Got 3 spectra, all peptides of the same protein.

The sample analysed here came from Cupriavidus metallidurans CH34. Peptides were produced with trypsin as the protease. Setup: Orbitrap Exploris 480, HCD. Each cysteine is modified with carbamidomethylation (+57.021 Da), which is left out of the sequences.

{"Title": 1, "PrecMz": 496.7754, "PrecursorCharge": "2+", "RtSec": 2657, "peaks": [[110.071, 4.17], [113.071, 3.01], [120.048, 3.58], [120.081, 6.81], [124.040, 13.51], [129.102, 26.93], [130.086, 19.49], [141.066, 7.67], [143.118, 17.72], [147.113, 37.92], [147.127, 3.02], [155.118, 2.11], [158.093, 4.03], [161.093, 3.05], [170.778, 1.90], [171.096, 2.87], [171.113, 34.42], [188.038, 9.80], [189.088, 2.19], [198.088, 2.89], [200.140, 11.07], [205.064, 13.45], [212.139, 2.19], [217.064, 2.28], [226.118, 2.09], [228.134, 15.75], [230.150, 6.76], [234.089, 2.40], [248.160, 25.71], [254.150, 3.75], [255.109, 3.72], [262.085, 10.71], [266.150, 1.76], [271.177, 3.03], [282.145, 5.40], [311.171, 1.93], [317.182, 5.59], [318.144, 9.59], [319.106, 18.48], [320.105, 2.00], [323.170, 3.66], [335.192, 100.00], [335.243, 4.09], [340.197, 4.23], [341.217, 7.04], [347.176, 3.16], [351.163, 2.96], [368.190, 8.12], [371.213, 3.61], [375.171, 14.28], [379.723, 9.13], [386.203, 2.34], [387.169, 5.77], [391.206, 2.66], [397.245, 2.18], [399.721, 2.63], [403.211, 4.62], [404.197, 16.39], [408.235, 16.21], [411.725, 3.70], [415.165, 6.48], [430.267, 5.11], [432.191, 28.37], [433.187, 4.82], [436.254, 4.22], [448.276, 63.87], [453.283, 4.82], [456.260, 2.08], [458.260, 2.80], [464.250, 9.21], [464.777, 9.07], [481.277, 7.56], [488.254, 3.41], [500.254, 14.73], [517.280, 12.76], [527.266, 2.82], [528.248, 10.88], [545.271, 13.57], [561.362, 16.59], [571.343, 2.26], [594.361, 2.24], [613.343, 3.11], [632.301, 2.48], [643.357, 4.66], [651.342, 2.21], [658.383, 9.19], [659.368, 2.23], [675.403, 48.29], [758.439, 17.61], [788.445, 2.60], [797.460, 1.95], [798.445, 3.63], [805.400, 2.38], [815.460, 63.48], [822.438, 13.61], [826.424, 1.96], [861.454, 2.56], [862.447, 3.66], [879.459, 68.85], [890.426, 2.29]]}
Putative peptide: LGM(ox)NIISTK
Match probability: 0.99
Marked peaks:
* 335.192 = y3
* 879.459 = y8
* 448.276 = y4
* 815.460 = y8-CH4SO
* 675.403 = y6
* 147.113 = y1
* 171.113 = b2
* 432.191 = b4
* 129.102 = y1-H2O
* 248.160 = y2
* 130.086 = y1-NH3
* 319.106 = int. GM(ox)N
* 143.118 = a2
* 758.439 = y7-CH4SO
* 561.362 = y5
* 404.197 = a4
* 228.134 = int. NI
* 375.171 = int. M(ox)NI
* 822.438 = y7
* 545.271 = b5
* 205.064 = int. GM(ox)
* 517.280 = a5
* 200.140 = int. NI-CO
* 528.248 = b5-NH3
* 262.085 = int. M(ox)N
* 318.144 = b3
* 379.723 = y7-CH4SO²⁺
* 464.777 = parent-CH4SO²⁺
* 368.190 = b4-CH4SO
* 481.277 = b5-CH4SO
* 341.217 = int. NII
* 230.150 = y2-H2O
* 415.165 = b4-NH3
* 317.182 = y3-H2O
* 430.267 = y4-H2O
* 403.211 = y7-NH3²⁺
* 254.150 = b3-CH4SO
* 411.725 = y7²⁺
* 488.254 = int. M(ox)NII
* 161.093 = int. ST-CO
* 527.266 = b5-H2O
* 861.454 = y8-H2O
* 234.089 = int. M(ox)N-CO
* 594.361 = b6-CH4SO
* 189.088 = int. ST

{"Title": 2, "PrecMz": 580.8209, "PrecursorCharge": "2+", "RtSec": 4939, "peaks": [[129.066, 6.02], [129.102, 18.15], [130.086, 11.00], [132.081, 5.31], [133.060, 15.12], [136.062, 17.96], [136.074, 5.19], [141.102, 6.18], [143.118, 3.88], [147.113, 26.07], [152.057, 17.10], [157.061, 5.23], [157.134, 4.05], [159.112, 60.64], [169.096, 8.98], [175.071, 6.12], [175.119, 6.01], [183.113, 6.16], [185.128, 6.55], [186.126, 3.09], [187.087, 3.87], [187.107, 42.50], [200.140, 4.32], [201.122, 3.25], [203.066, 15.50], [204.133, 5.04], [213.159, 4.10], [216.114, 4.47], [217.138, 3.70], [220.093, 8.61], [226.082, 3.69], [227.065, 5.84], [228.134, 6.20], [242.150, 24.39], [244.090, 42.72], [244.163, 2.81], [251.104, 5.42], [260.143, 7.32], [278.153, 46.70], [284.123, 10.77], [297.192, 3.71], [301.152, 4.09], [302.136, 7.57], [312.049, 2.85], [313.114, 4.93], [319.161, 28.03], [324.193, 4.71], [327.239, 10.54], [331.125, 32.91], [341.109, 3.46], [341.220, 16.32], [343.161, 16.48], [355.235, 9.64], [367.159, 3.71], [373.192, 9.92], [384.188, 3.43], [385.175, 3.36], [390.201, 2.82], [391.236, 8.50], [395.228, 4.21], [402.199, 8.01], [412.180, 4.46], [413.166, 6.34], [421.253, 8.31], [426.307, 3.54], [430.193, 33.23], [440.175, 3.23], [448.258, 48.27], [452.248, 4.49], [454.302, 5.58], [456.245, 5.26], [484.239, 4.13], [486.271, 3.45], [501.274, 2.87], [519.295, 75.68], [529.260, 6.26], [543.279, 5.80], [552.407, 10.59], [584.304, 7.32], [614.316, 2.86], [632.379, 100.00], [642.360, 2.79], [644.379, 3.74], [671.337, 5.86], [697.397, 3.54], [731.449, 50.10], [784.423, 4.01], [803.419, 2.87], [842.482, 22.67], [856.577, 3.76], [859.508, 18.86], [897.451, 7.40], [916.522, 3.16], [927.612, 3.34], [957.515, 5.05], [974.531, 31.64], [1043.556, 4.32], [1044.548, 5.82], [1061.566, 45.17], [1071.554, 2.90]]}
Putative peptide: VSDQVIAGLMK
Match probability: 0.99
Marked peaks:
* 632.379 = y6
* 519.295 = y5
* 159.112 = a2
* 731.449 = y7
* 448.258 = y4
* 278.153 = y2
* 1061.566 = y10
* 244.090 = int. DQ
* 187.107 = b2
* 430.193 = b4
* 331.125 = int. SDQ
* 974.531 = y9
* 147.113 = y1
* 242.150 = int. IAG
* 842.482 = y8-NH3
* 859.508 = y8
* 129.102 = y1-H2O
* 343.161 = int. DQV
* 341.220 = int. QVI
* 203.066 = int. SD
* 130.086 = y1-NH3
* 284.123 = b3-H2O
* 373.192 = int. AGLM
* 355.235 = int. IAGL
* 169.096 = b2-H2O
* 391.236 = y3
* 402.199 = a4
* 302.136 = b3
* 260.143 = y2-H2O
* 185.128 = int. IA
* 413.166 = b4-NH3
* 529.260 = b5
* 228.134 = int. QV
* 175.071 = int. SD-CO
* 129.066 = int. AG
* 1044.548 = y10-NH3
* 456.245 = int. DQVI
* 957.515 = y9-NH3
* 313.114 = int. SDQ-H2O
* 412.180 = b4-H2O
* 1043.556 = y10-H2O
* 200.140 = int. QV-CO
* 213.159 = int. VI
* 157.134 = int. IA-CO

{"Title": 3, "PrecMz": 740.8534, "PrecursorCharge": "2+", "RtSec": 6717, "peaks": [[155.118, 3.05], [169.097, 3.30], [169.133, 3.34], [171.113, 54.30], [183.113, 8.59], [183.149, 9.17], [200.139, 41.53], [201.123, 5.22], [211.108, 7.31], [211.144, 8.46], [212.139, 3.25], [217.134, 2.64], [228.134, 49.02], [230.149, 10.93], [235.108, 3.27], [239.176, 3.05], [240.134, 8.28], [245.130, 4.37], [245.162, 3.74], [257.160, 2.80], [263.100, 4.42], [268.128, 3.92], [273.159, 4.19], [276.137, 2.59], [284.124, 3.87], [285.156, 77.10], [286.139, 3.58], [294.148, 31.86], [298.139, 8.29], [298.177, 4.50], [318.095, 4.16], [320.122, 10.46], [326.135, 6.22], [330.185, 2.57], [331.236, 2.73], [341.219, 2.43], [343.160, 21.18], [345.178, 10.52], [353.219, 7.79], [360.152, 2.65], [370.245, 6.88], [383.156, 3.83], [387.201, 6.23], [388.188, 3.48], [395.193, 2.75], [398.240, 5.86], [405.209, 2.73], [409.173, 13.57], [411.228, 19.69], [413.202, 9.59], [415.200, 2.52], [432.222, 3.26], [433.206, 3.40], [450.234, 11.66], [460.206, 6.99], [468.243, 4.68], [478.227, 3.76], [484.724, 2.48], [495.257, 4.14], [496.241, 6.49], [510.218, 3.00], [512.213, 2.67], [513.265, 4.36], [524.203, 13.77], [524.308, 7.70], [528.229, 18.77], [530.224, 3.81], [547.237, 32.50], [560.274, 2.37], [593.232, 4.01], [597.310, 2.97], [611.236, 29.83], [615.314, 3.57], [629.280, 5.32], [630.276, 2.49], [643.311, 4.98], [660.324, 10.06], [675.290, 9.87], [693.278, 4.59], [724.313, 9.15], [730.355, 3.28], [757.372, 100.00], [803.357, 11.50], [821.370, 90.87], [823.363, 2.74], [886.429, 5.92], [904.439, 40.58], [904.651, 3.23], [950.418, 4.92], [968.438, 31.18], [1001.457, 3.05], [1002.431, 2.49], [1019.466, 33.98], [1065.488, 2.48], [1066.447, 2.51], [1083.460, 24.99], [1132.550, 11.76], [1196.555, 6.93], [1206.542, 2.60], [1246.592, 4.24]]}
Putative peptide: GLNLDFPLSDDM(ox)K
Match probability: 0.99
Marked peaks:
* 757.372 = y7-CH4SO
* 821.370 = y7
* 285.156 = b3
* 171.113 = b2
* 904.439 = y8-CH4SO
* 1019.466 = y9-CH4SO
* 547.237 = y5-CH4SO
* 294.148 = y2
* 968.438 = y8
* 611.236 = y5
* 1083.460 = y9
* 343.160 = int. NLD
* 528.229 = int. PLSDD
* 524.203 = y4
* 409.173 = y3
* 1132.550 = y10-CH4SO
* 803.357 = y7-H2O
* 230.149 = y2-CH4SO
* 345.178 = y3-CH4SO
* 660.324 = b6
* 413.202 = int. PLSD
* 724.313 = y6
* 460.206 = y4-CH4SO
* 1196.555 = y10
* 370.245 = a4
* 496.241 = b5-NH3
* 398.240 = b4
* 643.311 = b6-NH3
* 950.418 = y8-H2O
* 298.177 = int. PLS
* 513.265 = b5
* 1246.592 = y11-CH4SO
* 318.095 = int. SDD
* 495.257 = b5-H2O
* 593.232 = y5-H2O
* 268.128 = b3-NH3
* 257.160 = a3
* 360.152 = int. DFP
* 276.137 = y2-H2O
* 1066.447 = y9-NH3
* 484.724 = y8²⁺
* 341.219 = int. LNL

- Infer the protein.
  Glutamate and aspartate transporter subunit periplasmic-binding component of ABC superfamily (gltI, Q1LRE1).

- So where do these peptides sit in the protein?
  LGMNIISTK (174-182), VSDQVIAGLMK (245-255), GLNLDFPLSDDMK (275-287).

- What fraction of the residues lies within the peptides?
  The sequence coverage is 33 of 299 residues, equal to 11%.